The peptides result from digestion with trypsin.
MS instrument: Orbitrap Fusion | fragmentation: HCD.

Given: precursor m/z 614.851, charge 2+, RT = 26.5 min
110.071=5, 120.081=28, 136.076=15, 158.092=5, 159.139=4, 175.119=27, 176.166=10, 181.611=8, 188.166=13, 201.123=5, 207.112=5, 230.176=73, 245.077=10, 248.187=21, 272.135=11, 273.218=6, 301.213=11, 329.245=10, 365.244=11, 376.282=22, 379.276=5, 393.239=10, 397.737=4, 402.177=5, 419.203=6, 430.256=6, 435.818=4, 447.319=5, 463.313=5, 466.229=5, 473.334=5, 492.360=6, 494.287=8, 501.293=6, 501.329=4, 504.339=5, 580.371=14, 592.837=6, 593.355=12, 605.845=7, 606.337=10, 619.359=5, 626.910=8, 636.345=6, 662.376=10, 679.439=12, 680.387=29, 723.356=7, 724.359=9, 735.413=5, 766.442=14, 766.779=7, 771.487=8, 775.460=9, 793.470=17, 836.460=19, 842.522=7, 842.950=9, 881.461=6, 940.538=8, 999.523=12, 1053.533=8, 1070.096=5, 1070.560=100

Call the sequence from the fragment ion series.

Charge 2+ and m/z 614.851 put the neutral mass of the precursor at 1227.687 Da.

y fragments, read from the C-terminus, starting with one water and one proton (19.018):
y1 175.119: +156.101 = R
y ion 636.345: +461.226 = an unassigned stretch
y ion 735.413: +99.068 = V
y ion 836.460: +101.047 = T
What is left from the last y ion to MH+: 392.23 = Y with the terminal +229.16

Here is the b series, read from the N-terminus and starting from a proton (1.007):
b1 393.239: +392.232 = Y with the terminal +229.16
b2 494.287: +101.048 = T
b3 593.355: +99.068 = V
b4 680.387: +87.032 = S
b5 793.470: +113.083 = L/I
b6 940.538: +147.068 = F
Last b ion to whole peptide (MH+, less water): 270.15 = tentatively N + R, order unknown

From b 940.538, y 175.119 and the neutral mass: 114.04 = N

The spectrum matches [TMT6plex]-YTVSIFNR, whose calculated mass is 1227.681 Da. The masses do not tell L from I, so that choice is not read from the ladders.

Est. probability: 99%
Assignments: 120.081 immonium F; 136.076 immonium Y; 158.092 y1-NH3; 175.119 y1; 272.135 y2-NH3; 365.244 a1; 393.239 b1; 419.203 y3-NH3; 494.287 b2; 593.355 b3; 605.845 prec-H2O++; 606.337 prec-NH3++; 636.345 y5; 662.376 b4-H2O; 680.387 b4; 735.413 y6; 775.460 b5-H2O; 793.470 b5; 836.460 y7; 940.538 b6